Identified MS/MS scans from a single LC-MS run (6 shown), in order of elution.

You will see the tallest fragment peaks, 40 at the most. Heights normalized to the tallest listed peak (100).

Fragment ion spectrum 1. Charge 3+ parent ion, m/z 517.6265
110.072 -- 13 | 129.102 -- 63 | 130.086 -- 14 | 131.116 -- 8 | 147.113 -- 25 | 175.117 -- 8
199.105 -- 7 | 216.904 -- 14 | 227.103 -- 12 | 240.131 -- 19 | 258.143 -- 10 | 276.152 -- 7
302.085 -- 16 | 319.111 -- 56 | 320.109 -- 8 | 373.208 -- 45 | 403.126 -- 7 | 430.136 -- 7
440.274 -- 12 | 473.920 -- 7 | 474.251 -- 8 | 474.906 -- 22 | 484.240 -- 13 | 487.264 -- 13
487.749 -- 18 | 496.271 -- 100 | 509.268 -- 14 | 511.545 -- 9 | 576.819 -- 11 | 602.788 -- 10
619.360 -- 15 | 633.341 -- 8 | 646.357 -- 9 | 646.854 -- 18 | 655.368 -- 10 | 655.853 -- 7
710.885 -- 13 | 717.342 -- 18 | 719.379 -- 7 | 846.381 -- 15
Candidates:
- LQQEKEELIHRK	highly likely, 90%
Chemical formula: C67H115N21O21 | Monoisotopic mass: 1549.8576 Da | Precursor mass error: +0.0 ppm | Backbone bonds with an ion: 3 of 11 | Protein: DNA repair protein RAD50 (Rad50, P70388) | Species: Mus musculus | Measured neutral mass: 1549.858 Da
Interpreted peaks: 110.072 (immonium H), 129.102 (y1-18), 130.086 (y1-17), 147.113 (y1), 440.274 (y3), 646.357 (y10-18^2), 646.854 (y10-17^2), 655.368 (y10^2), 710.885 (y11-17^2)

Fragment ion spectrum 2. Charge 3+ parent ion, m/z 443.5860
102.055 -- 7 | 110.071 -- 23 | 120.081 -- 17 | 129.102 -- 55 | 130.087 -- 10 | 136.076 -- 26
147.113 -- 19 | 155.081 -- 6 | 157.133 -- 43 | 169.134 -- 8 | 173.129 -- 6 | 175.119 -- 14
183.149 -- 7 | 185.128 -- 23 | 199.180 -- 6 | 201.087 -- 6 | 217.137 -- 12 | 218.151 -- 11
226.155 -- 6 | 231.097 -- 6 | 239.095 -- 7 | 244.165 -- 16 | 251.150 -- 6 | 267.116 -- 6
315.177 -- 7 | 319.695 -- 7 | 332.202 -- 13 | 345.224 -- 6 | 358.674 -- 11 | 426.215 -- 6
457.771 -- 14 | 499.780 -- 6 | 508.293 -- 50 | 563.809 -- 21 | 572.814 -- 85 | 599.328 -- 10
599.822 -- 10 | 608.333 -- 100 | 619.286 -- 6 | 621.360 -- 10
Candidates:
- LAETYLHRIGR	almost certain, 99%
Chemical formula: C59H97N19O16 | Monoisotopic mass: 1327.7361 Da | Precursor mass error: +0.1 ppm | Backbone bonds with an ion: 7 of 10 | Protein: Probable ATP-dependent RNA helicase DDX6 (Ddx6, P54823) | Species: Mus musculus | Measured neutral mass: 1327.736 Da
Interpreted peaks: 102.055 (immonium E), 110.071 (immonium H), 136.076 (immonium Y), 157.133 (a2), 175.119 (y1), 185.128 (b2), 201.087 (AE internal), 231.097 (ET internal), 251.150 (LH internal), 319.695 (y5^2), 345.224 (y3), 457.771 (y7^2), 499.780 (y8-17^2), 508.293 (y8^2), 563.809 (y9-18^2), 572.814 (y9^2), 599.328 (y10-18^2), 599.822 (y10-17^2), 608.333 (y10^2), 621.360 (y5-17)

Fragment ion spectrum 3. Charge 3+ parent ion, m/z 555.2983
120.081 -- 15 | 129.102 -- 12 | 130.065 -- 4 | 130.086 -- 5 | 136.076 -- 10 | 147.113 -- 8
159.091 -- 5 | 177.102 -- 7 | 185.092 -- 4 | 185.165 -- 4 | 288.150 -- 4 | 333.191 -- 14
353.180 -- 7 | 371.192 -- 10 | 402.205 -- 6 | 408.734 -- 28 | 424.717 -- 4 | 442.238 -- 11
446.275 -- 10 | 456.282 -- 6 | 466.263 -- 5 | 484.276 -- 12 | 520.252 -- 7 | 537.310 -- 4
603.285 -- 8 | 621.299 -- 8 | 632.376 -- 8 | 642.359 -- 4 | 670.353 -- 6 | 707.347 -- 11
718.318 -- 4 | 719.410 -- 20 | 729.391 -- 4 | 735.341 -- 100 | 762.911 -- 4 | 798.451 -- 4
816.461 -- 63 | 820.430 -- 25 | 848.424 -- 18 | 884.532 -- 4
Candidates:
- AREYTNLPSSVLWK	almost certain, 99%
Chemical formula: C76H118N20O22 | Monoisotopic mass: 1662.8730 Da | Precursor mass error: +0.1 ppm | Backbone bonds with an ion: 9 of 13 | Measured neutral mass: 1662.873 Da
Interpreted peaks: 129.102 (y1-18), 130.086 (y1-17), 136.076 (immonium Y), 147.113 (y1), 159.091 (immonium W), 185.092 (PS internal), 333.191 (y2), 371.192 (PSSV internal), 408.734 (y7^2), 424.717 (b7^2), 446.275 (y3), 484.276 (PSSVL internal), 520.252 (b4), 603.285 (b5-18), 621.299 (b5), 632.376 (y5), 670.353 (PSSVLW internal), 707.347 (a6), 718.318 (b6-17), 719.410 (y6), 735.341 (b6), 798.451 (y7-18), 816.461 (y7), 820.430 (a7), 848.424 (b7)

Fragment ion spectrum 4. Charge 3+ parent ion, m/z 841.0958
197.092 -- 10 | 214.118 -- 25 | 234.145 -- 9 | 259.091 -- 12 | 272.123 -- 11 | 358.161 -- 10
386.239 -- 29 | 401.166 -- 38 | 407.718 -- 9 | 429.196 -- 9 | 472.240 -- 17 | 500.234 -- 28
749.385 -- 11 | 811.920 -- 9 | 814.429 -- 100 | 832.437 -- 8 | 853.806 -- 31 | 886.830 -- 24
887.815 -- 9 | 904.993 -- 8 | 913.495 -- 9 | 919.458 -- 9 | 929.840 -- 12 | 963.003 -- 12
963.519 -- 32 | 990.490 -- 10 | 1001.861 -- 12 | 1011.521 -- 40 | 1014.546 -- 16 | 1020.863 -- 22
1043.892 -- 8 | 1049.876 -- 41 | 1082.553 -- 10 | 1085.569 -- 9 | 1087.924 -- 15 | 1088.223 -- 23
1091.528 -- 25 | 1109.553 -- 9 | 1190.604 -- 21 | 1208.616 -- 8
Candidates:
- AAEEVPPPSEGLASTATVPETTPAAK	highly likely, 90%
Chemical formula: C109H177N27O41 | Monoisotopic mass: 2520.2595 Da | Precursor mass error: +2.4 ppm | Backbone bonds with an ion: 8 of 25 | Protein: Protein CASC3 (Casc3, Q8K3W3) | Species: Mus musculus | Measured neutral mass: 2520.266 Da
Interpreted peaks: 259.091 (EE internal), 272.123 (b3), 358.161 (EEV internal), 386.239 (y4), 401.166 (b4), 407.718 (y8^2), 429.196 (AEEV internal), 472.240 (a5), 500.234 (b5), 749.385 (y16-17^2), 814.429 (y8), 913.495 (y9), 963.003 (y20^2), 1011.521 (y21^2), 1014.546 (y10)

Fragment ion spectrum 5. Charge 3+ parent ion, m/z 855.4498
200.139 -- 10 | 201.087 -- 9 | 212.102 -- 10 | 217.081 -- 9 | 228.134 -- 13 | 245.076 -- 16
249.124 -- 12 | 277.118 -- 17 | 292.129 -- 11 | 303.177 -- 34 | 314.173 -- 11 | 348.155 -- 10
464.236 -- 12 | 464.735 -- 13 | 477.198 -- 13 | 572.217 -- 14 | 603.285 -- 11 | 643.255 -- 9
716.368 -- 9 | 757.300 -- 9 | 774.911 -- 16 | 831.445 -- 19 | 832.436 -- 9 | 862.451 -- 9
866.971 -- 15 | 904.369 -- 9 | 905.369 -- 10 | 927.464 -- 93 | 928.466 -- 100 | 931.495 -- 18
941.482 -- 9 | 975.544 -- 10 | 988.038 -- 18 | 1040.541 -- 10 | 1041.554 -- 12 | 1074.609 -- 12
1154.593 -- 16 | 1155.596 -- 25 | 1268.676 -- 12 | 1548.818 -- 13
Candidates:
- FEAEILEAISSNSVVIIRGATGCGK	highly likely, 90%
Chemical formula: C111H186N30O37S | Monoisotopic mass: 2563.3316 Da | Precursor mass error: -1.6 ppm | Backbone bonds with an ion: 10 of 24 | Protein: ATP-dependent RNA helicase A (Dhx9, O70133) | Species: Mus musculus | Measured neutral mass: 2563.328 Da
Interpreted peaks: 249.124 (a2), 277.118 (b2), 314.173 (AEI internal), 348.155 (b3), 477.198 (b4), 774.911 (y16^2), 862.451 (y9), 866.971 (y18^2), 931.495 (y19^2), 975.544 (y10), 988.038 (y20^2), 1074.609 (y11), 1548.818 (y16)

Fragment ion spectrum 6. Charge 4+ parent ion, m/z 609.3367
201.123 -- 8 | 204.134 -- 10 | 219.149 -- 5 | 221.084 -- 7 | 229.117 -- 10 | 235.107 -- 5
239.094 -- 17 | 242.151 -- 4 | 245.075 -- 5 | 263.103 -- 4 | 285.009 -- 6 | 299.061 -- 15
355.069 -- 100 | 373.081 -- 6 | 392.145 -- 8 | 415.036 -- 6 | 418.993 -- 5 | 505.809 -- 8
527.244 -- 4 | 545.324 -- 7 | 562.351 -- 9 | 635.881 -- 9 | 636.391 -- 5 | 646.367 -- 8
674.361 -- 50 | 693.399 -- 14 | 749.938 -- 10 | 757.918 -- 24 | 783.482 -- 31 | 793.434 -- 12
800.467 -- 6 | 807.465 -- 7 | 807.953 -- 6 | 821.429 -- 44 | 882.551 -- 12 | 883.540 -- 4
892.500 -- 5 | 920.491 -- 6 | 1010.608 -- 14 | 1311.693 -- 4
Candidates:
- ARGFLEFVEDFIQVPRNLVGK	almost certain, 99%
Chemical formula: C113H176N30O30 | Monoisotopic mass: 2433.3169 Da | Precursor mass error: +0.3 ppm | Backbone bonds with an ion: 11 of 20 | Protein: RNA-binding protein FXR1 (Fxr1, Q61584) | Species: Mus musculus | Measured neutral mass: 2433.318 Da
Interpreted peaks: 201.123 (VE-28 internal), 204.134 (y2), 229.117 (VE internal), 235.107 (DF-28 internal), 242.151 (IQ internal), 245.075 (ED internal), 263.103 (DF internal), 392.145 (EDF internal), 505.809 (y9^2), 545.324 (b5), 562.351 (y10^2), 635.881 (y11^2), 646.367 (a6), 674.361 (b6), 693.399 (y12^2), 757.918 (y13^2), 783.482 (y7), 793.434 (a7), 821.429 (b7), 882.551 (y8), 892.500 (a8), 920.491 (b8), 1010.608 (y9)

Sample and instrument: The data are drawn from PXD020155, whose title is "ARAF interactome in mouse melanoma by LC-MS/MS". Sample organism: Mus musculus. Protein digestion was performed with trypsin. Measured on Q Exactive HF-X (HCD).